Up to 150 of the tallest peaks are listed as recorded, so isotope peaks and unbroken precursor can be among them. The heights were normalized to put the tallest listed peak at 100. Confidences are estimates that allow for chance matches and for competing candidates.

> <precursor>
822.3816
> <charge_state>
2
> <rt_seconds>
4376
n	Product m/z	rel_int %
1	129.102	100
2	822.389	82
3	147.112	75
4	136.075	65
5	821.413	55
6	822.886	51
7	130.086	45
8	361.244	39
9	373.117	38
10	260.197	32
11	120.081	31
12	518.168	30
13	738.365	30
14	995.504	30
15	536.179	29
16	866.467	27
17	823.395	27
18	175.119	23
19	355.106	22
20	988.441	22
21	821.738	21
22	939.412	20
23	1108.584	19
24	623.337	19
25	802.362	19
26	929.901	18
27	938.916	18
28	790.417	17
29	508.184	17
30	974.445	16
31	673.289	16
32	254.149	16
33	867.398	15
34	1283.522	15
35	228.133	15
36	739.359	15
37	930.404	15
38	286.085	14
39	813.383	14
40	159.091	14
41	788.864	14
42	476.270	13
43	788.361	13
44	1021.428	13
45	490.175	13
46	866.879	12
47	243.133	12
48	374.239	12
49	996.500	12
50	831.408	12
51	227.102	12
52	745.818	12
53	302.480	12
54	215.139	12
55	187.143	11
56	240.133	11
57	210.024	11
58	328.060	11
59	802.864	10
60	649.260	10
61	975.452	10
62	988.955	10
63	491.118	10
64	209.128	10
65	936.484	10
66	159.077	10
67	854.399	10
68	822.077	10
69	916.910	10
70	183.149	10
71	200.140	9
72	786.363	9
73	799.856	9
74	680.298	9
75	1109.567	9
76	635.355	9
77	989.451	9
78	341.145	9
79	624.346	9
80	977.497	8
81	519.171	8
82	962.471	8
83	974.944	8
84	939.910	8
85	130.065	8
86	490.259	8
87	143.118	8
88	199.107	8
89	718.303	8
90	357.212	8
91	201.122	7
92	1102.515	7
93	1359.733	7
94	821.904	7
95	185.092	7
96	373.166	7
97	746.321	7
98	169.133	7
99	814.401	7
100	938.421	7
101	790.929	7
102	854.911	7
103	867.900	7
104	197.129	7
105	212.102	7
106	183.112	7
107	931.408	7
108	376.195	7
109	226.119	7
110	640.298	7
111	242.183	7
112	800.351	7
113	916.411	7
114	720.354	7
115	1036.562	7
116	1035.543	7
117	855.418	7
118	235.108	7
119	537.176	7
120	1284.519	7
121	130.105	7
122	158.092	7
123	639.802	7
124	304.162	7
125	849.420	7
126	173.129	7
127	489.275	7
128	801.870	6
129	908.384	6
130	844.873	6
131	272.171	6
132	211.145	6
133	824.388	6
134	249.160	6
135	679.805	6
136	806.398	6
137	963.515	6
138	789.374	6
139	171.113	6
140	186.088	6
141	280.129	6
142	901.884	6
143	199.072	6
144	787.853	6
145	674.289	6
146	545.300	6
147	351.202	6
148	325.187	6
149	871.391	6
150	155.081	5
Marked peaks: y1+ +K at 147.11; y2+ +L at 260.20; y3+ +T at 361.24; y4+ +D at 476.27; y5+ +F at 623.34; y6+ +D at 738.37; y7+ +K at 866.47; y8+ +E at 995.50; y9+ +L at 1108.58; b2+ +C[Nethylmaleimide]G at 286.09; b3+ +S at 373.12; b4+ +Y at 536.18; b5+ +L at 649.26; b8+ +EKD at 1021.43; b10+ +FD at 1283.52; y1-H2O+ at 129.10; y1-NH3+ at 130.09; y2-H2O+ at 242.18; y6-H2O+ at 720.35; y8-H2O+ at 977.50; b3-H2O+ at 355.11; b4-H2O+ at 518.17; a4+ at 508.18; p-H2O++ at 813.38; TL-CO internal at 187.14; TL-H2O internal at 197.13; TL internal at 215.14; LE internal at 243.13; immonium F at 120.08; immonium Y at 136.08; y1-H2O+ 13C at 130.11; b4-H2O+ 13C at 519.17; y5+ 13C at 624.35; y8+ 13C at 996.50; b10+ 13C at 1284.52
ID: C[Nethylmaleimide]GSYLEKDFDTLK
Reliability: 99%
Mods: N-ethylmaleimide on C1; Elemental formula: C73H110N16O25S; Monoisotopic mass: 1642.7549 Da; Share of listed intensity explained: 40%; Precursor neutral mass: 1642.749 Da; Order taken from the database: C1-G2

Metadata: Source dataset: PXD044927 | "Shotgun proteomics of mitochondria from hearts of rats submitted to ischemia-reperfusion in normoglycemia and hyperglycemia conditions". The sample derives from Rattus norvegicus. Conditions of this sample: material: cardiac mitochondria; treatment: ex vivo ischemia-reperfusion; medium: hyperglycemic Krebs-Henseleit buffer. Proteins were proteolysed with trypsin. Instrument used: Q Exactive HF.